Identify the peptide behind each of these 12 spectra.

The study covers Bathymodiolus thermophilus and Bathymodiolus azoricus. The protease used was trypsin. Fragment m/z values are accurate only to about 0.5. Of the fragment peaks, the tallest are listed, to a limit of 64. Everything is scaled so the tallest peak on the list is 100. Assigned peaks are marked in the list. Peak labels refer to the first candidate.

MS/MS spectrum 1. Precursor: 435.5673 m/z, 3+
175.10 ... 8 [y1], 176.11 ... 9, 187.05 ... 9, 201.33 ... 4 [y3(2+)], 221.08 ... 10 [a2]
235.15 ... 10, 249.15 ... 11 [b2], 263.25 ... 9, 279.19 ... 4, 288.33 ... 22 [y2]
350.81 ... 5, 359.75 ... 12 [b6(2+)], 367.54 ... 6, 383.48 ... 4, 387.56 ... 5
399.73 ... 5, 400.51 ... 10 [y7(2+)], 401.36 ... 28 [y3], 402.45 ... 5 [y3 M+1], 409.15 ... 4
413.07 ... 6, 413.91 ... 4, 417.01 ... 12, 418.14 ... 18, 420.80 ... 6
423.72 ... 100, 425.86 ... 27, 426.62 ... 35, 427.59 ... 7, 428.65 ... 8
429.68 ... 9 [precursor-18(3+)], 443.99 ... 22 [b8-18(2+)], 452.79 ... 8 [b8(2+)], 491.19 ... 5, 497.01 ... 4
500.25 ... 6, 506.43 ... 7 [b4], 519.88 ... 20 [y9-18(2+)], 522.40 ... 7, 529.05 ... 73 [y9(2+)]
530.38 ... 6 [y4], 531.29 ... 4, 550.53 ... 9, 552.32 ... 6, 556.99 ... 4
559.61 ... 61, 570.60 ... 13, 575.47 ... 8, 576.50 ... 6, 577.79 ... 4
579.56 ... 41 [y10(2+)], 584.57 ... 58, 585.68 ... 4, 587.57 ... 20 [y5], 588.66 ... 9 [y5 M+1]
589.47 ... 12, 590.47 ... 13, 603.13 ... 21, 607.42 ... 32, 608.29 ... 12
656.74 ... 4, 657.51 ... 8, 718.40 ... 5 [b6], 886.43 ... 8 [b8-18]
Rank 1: FTKEPDGEILR
Confidence: 99%
Error: +2.2 ppm

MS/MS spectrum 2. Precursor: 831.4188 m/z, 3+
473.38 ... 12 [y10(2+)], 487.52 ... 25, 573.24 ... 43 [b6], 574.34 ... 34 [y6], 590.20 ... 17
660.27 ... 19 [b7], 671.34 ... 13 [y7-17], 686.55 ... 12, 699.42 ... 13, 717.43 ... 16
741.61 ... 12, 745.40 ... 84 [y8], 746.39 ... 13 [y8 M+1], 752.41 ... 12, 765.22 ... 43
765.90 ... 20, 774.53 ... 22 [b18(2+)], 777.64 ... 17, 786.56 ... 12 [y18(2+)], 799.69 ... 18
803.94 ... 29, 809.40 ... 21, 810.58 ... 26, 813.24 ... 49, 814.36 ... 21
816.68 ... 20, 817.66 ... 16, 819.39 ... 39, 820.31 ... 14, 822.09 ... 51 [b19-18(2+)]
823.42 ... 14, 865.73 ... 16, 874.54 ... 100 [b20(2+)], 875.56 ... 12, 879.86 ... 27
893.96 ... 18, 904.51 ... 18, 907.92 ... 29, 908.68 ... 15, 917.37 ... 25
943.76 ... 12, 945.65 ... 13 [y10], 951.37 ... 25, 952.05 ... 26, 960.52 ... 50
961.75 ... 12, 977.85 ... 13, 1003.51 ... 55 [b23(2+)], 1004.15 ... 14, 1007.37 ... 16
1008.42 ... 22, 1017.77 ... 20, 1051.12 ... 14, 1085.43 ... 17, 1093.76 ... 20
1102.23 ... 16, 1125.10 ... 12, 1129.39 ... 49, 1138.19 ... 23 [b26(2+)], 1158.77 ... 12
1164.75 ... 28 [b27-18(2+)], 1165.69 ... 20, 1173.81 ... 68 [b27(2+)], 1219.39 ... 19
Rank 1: ASDDALSGGFGGALLGSALSGNSPTAAK
Confidence: 90%
Error: +6.2 ppm

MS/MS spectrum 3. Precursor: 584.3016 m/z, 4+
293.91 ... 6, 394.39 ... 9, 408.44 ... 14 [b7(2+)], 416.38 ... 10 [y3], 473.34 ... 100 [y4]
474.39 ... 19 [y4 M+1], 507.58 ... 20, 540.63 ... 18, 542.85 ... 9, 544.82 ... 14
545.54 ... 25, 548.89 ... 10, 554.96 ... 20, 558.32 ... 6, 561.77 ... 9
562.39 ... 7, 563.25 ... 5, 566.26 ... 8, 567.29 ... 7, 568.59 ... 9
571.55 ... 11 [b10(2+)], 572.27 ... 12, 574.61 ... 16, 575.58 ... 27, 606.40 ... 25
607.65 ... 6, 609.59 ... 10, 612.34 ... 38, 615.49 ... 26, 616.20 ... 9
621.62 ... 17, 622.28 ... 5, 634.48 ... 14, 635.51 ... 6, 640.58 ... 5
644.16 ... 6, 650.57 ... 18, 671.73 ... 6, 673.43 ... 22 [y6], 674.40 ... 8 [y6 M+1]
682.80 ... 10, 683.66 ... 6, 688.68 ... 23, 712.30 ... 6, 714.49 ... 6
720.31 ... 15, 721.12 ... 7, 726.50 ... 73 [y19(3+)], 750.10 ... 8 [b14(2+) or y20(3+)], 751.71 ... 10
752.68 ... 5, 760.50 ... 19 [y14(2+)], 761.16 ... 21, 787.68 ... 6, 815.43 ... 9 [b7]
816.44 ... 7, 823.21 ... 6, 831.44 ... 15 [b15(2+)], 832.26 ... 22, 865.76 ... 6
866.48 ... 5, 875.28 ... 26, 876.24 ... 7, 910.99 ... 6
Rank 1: SAIDKHYPNDKATGYSLGQIR
Confidence: 99%
Error: +0.4 ppm

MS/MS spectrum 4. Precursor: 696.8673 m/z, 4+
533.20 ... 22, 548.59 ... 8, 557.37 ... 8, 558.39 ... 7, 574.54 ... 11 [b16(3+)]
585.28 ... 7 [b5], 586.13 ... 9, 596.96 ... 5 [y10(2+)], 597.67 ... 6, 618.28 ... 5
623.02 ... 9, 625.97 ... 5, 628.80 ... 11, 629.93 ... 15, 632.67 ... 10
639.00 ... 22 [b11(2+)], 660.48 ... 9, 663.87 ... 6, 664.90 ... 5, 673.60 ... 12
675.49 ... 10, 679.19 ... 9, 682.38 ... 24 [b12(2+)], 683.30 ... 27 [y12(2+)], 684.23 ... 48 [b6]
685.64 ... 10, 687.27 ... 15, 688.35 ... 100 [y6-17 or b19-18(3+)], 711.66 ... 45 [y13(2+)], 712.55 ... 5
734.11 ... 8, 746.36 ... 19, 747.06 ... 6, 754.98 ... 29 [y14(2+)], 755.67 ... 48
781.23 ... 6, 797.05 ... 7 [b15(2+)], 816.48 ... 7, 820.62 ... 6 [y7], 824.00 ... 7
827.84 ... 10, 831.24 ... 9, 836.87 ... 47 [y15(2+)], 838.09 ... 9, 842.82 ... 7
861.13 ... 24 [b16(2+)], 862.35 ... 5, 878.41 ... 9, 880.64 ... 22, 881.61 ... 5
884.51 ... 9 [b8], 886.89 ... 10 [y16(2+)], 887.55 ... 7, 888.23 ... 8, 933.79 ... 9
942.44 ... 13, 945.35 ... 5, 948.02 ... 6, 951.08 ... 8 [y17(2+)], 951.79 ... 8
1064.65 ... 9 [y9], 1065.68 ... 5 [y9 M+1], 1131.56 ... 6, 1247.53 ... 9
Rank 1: KMPEVVSIQTYSGTAKPFDFNGLVR
Confidence: 99%
Error: +3.0 ppm

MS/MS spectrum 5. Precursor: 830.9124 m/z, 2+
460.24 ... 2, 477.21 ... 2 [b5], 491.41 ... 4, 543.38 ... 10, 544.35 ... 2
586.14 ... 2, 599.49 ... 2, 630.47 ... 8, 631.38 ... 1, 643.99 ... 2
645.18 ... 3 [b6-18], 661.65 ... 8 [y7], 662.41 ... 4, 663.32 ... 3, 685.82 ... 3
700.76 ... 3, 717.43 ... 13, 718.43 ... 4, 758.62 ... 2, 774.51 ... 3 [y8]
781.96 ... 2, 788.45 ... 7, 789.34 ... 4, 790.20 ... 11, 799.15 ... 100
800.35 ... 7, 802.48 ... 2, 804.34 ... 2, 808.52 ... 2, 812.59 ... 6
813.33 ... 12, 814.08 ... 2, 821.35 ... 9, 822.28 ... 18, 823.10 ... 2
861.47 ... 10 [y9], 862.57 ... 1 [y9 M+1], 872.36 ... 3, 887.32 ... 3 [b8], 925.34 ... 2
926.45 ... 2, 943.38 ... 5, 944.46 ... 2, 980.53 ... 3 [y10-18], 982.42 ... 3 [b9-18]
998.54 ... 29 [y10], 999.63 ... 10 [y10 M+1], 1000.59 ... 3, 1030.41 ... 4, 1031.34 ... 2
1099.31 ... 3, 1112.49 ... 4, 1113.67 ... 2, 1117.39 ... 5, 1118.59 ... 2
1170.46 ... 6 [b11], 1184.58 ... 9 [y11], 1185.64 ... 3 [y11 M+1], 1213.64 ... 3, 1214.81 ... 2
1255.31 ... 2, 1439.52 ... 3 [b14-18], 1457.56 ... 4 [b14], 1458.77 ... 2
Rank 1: SGM(ox)NAWHSLGLSTVGK
Confidence: 99%
Error: +3.8 ppm

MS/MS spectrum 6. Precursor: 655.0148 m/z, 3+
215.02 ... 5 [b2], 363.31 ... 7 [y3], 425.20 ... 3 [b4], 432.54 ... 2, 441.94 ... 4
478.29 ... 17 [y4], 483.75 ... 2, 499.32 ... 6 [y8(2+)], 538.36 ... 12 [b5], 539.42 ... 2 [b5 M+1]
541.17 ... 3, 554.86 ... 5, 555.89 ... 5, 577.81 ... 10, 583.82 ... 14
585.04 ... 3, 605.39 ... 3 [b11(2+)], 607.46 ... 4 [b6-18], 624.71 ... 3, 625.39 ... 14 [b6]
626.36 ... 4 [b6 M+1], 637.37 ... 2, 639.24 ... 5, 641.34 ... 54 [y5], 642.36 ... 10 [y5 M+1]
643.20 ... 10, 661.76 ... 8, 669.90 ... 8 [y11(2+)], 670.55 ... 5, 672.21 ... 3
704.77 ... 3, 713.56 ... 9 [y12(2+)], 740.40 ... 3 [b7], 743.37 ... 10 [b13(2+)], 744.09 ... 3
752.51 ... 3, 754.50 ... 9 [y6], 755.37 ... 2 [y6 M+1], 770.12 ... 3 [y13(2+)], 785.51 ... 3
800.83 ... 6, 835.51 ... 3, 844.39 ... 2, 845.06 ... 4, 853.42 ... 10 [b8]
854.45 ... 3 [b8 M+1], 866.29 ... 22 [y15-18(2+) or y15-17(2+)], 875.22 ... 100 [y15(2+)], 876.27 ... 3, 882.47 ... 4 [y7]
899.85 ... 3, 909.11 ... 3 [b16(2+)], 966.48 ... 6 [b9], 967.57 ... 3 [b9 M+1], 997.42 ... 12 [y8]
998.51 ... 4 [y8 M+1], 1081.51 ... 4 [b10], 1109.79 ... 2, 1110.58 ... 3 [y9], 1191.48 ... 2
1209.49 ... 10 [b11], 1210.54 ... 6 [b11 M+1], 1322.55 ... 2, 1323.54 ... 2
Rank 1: ITPLLSDILDQIYDSEK
Confidence: 99%
Error: +1.4 ppm

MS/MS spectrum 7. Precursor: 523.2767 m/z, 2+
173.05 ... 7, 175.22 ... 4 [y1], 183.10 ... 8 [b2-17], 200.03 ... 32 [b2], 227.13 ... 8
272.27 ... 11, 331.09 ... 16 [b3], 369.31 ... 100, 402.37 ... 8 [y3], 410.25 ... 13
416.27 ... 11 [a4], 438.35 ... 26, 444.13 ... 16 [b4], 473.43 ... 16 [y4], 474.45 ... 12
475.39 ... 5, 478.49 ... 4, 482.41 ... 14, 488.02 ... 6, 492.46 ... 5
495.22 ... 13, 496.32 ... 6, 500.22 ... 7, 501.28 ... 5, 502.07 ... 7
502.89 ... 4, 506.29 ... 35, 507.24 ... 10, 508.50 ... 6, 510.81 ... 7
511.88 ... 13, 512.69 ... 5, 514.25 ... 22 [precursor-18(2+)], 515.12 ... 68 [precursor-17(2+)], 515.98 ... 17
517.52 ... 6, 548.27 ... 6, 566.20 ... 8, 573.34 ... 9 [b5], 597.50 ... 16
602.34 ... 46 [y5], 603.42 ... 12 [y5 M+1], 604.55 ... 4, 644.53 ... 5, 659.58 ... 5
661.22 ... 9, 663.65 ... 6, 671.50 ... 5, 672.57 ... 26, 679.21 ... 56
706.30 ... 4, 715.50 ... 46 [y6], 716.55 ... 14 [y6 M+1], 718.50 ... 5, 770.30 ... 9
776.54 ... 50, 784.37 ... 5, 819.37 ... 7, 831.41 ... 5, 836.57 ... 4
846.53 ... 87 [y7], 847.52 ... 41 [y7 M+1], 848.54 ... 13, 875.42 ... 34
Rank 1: AQMIEANLR
Confidence: 99%
Error: +0.2 ppm

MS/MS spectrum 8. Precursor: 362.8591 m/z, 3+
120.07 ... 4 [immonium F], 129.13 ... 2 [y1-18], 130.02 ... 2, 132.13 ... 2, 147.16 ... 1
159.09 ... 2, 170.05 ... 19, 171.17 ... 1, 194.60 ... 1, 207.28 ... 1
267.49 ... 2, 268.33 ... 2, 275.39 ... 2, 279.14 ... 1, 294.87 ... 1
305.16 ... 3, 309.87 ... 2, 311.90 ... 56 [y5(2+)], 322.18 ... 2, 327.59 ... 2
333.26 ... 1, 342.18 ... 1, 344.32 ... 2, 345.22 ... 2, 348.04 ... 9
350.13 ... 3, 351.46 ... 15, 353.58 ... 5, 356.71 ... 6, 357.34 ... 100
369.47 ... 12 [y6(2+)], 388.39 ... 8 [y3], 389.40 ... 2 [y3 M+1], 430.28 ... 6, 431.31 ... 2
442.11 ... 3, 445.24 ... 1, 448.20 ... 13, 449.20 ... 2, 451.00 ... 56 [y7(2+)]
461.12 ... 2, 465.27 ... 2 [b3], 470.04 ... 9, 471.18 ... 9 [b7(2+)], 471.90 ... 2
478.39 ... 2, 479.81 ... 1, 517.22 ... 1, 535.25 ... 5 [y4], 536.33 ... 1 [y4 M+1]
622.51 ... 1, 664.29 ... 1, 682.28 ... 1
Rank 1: WYDSFLKK
Confidence: 99%
Error: +0.8 ppm

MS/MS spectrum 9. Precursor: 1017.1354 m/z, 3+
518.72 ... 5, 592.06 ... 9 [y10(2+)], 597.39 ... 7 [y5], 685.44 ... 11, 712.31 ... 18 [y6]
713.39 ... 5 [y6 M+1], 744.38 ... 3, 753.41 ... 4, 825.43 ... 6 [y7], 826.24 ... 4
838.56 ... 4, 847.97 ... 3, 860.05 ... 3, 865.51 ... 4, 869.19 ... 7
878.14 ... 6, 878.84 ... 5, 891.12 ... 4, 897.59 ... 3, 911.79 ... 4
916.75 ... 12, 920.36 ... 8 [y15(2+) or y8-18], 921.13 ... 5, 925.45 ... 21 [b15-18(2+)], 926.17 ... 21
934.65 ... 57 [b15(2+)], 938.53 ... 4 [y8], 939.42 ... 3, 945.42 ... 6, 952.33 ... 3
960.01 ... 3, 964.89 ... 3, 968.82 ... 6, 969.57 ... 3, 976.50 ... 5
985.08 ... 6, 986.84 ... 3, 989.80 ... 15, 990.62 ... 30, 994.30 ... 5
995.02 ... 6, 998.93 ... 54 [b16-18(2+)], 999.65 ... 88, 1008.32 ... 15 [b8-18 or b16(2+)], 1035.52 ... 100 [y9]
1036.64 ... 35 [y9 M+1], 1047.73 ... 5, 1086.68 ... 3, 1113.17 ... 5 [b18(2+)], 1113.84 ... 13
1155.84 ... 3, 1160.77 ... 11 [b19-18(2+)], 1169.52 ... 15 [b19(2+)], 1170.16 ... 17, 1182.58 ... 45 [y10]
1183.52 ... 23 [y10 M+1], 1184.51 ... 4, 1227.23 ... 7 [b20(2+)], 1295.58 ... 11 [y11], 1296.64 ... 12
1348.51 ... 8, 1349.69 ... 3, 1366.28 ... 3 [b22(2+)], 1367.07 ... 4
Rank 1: TDYM(ox)HFQSSPFFSYLFPLIDYDSGR
Confidence: 90%
Error: +6.7 ppm

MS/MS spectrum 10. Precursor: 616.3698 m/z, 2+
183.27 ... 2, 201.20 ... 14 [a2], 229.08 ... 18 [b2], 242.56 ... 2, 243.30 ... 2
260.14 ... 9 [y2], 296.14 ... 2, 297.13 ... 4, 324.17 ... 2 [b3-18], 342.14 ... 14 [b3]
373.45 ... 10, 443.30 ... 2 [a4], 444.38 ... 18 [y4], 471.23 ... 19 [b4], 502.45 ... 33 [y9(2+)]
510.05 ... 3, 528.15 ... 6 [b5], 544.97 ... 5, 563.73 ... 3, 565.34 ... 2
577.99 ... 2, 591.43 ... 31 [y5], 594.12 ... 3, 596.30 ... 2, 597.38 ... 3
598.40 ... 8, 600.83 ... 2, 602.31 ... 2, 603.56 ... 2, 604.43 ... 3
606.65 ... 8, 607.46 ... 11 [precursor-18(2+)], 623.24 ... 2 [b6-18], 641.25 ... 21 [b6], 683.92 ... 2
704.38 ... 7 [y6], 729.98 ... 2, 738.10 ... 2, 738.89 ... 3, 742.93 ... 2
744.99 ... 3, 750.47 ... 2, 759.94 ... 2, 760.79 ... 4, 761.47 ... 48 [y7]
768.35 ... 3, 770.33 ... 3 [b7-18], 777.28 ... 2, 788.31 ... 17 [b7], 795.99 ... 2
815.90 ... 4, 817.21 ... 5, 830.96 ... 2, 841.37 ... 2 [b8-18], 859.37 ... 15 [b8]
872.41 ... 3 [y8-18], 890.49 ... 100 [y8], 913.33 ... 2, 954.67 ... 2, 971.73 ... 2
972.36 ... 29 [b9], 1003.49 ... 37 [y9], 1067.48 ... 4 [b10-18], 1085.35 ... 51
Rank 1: DLIEGLFALIK
Confidence: 99%
Error: +2.2 ppm

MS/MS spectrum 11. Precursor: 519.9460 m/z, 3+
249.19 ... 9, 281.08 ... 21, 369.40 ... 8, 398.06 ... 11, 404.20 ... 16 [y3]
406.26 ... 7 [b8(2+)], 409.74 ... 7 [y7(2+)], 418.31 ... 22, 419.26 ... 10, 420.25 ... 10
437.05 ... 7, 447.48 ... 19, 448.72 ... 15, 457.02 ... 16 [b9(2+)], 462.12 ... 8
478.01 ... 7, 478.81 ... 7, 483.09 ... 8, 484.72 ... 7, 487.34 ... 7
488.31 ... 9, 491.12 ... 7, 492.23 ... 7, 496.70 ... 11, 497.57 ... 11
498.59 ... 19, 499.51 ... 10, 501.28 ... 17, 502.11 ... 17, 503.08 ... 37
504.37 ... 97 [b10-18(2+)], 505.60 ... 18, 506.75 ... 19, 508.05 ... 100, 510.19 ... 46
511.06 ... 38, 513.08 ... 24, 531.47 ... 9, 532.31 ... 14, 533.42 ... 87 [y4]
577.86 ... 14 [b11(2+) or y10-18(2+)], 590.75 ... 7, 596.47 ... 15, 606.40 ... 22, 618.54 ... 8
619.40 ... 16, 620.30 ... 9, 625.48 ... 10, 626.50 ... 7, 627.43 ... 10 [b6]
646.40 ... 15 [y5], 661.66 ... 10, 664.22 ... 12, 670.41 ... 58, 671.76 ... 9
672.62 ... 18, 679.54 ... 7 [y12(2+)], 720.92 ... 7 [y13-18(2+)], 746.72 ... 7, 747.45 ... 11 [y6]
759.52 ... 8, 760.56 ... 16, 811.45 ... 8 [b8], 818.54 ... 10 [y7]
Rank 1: VTQGQLLATLENDR
Confidence: 99%
Error: +0.2 ppm

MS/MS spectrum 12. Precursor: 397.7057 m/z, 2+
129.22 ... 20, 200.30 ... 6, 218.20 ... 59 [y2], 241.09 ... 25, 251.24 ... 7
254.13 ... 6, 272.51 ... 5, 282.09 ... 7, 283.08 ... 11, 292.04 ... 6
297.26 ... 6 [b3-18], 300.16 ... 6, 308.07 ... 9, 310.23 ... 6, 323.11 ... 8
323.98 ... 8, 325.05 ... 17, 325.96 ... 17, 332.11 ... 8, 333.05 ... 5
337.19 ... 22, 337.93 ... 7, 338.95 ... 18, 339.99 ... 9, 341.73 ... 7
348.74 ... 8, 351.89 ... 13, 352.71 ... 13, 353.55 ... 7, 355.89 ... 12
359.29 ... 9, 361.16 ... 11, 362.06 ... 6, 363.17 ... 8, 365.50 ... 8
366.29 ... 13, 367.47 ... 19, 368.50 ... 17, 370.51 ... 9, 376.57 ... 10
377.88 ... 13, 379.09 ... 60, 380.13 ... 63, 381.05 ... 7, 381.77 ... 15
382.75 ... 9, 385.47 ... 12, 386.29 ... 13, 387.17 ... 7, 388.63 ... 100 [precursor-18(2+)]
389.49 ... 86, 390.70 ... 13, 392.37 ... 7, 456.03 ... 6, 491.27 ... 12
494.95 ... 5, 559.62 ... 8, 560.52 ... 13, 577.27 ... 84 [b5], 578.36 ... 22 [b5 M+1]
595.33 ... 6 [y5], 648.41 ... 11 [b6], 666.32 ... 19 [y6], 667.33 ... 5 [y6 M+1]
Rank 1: KADFDAK
Confidence: 95%
Error: -0.2 ppm